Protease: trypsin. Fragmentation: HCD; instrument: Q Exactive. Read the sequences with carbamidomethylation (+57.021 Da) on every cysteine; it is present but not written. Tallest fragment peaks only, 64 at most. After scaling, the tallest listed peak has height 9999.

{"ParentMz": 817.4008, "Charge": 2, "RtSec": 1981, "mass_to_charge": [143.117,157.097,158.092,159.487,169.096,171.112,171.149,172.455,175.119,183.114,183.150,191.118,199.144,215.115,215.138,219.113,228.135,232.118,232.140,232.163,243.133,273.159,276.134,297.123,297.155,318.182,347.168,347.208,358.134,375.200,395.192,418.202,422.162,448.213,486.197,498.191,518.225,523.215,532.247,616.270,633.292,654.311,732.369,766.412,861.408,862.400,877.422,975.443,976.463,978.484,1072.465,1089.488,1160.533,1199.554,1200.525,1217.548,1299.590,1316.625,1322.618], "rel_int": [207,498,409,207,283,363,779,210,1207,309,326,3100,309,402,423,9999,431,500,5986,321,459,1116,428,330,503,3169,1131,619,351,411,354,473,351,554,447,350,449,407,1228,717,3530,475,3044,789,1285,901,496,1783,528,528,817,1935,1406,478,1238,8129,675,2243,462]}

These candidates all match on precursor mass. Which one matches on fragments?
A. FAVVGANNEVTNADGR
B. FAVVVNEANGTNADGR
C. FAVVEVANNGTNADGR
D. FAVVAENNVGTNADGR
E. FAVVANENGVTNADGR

(A)
How many b and y ions match? 15 for A, 10 for B, 10 for C, 11 for D and 12 for E.

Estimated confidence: 0.99
Identified fragments: 143.117 int. AV-CO, 157.097 int. VG, 158.092 y1-NH3, 171.112 int. AV, 171.149 int. VV-CO, 175.119 y1, 191.118 a2, 199.144 int. VV, 215.115 y2-NH3, 219.113 b2, 228.135 int. VGA, 232.140 y2, 318.182 b3, 347.168 y3, 358.134 int. NNE, 418.202 y4, 532.247 y5, 616.270 y6-NH3, 633.292 y6, 732.369 y7, 861.408 y8, 975.443 y9, 1072.465 y10-NH3, 1089.488 y10, 1160.533 y11, 1199.554 b12-NH3, 1200.525 y12-NH3, 1217.548 y12, 1299.590 y13-NH3, 1316.625 y13